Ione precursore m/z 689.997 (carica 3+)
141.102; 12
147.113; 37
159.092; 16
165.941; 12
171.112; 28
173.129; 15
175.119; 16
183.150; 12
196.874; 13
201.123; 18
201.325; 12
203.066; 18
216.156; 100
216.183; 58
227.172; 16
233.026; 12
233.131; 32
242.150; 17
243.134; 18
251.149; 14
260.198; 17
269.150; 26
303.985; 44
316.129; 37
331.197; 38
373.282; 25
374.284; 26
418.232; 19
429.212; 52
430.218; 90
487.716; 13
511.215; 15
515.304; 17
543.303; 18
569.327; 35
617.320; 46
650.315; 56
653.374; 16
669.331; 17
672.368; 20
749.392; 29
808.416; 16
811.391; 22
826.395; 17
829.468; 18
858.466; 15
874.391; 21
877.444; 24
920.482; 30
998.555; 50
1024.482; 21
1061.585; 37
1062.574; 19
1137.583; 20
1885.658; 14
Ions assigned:
m/z 147.113: y1 +K
m/z 331.197: y3 +PS
m/z 418.232: y4 +S
m/z 650.315: y6 +MT
m/z 749.392: y7 +V
m/z 877.444: y8 +Q
m/z 1024.482: y9 +M[Oxidation]
m/z 171.112: b2 +VA
m/z 430.218: y8-H2O²⁺
Peptide: VAPADGFSDLAM[Oxidation]QVMTSPSK (prob. 90%)
Mods: oxidation on M12
Chemical formula: C88H142N22O31S2
Theoretical neutral mass: 2066.9653 Da
Backbone bonds with an ion: 8 of 19
Organism: Bos taurus
Precursor neutral mass: 2066.969 Da

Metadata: Sample source (organism): Bos taurus. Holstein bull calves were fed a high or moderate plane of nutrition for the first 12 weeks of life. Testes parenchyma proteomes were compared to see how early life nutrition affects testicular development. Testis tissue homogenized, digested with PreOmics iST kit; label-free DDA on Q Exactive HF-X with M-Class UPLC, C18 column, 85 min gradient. Experimental condition: material: testes parenchyma. The protease used was trypsin. Fragmentation technique: HCD.